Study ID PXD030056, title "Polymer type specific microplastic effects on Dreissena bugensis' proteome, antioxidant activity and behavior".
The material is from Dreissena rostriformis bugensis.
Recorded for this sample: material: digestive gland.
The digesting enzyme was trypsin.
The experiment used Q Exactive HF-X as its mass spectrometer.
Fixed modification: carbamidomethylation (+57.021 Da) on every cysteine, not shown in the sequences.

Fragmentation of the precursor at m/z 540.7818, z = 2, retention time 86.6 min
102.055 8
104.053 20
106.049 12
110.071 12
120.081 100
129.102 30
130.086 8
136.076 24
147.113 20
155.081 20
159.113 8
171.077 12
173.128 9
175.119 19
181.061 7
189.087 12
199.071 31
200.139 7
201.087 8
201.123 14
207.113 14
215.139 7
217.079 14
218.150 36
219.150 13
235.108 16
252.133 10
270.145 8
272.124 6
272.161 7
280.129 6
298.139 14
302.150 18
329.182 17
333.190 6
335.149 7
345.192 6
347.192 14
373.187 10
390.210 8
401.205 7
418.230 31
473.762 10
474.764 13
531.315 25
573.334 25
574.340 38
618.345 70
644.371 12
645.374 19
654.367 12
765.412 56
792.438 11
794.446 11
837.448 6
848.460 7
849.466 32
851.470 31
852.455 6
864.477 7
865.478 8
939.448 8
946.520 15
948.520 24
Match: ESVFSLAEAK
Certainty: 0.99
Competing matches: nothing close
Mods: none; Explained intensity: 52%; Protein match: V-type proton ATPase subunit D (DPMN_094785, A0A9D4L813); Precursor neutral mass: 1079.549 Da
Ions assigned:
a1	102.06
imm. F	120.08
y1-H2O	129.10
y1-NH3	130.09
y1	147.11
a2	189.09
b2-H2O	199.07
y2-H2O	200.14
internal AE	201.09
y2-NH3	201.12
internal FS-CO	207.11
b2	217.08
y2	218.15
internal FS	235.11
internal AEA	272.12
internal SLA	272.16
b3-H2O	298.14
y3-H2O	329.18
y3	347.19
y4-NH3	401.21
y4	418.23
y5	531.32
y6	618.35
y7	765.41
y8	864.48